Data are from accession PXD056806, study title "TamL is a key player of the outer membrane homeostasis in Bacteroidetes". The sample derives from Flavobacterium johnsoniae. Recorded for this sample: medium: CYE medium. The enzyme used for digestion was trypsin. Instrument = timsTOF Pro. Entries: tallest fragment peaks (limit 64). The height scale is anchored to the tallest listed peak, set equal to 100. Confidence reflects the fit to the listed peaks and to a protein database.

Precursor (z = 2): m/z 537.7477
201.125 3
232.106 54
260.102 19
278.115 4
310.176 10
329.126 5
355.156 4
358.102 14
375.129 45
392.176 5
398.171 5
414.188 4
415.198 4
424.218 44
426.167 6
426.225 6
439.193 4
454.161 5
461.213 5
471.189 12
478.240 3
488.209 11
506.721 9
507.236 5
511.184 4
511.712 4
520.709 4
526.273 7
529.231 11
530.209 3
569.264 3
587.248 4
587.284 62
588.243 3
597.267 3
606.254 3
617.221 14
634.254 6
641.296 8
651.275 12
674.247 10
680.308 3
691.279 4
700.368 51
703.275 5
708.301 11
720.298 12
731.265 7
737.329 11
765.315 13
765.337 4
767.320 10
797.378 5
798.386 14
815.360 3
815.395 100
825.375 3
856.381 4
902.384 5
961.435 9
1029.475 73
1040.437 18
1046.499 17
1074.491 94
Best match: no reliable match
Measured neutral mass: 1073.481 Da